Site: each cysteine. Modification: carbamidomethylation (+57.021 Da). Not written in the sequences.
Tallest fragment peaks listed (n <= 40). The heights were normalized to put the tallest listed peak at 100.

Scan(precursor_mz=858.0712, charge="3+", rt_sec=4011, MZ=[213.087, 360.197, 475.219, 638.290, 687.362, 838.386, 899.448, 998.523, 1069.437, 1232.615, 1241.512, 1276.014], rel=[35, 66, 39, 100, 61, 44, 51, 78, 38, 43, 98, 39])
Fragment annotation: 213.087 is int. PD; 360.197 is y3; 475.219 is y4; 638.290 is y5; 687.362 is b6; 899.448 is b8; 998.523 is b9; 1232.615 is b11; 1241.512 is y11
What it could be:
#1 KQETSIPDVYAVGDCATVYDNAR | 0.90
Modifications: only the fixed ones
Formula: C109H170N30O40S
Calculated monoisotopic mass: 2571.1911 Da
Protein: NADH oxidase (nox, A0A0H2UQZ4)
Residues: 281-303
Species: Streptococcus pneumoniae
Measured neutral mass: 2571.192 Da
Order not shown by the fragments: K1-I6, P7-D8, Y10-A11, G13-V18, N21-R23

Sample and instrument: Species in the dataset: Streptococcus pneumoniae TIGR4 and Streptococcus pneumoniae D39. Digestion of the proteins employed trypsin. The mass spectrometer used for acquisition was Q Exactive HF.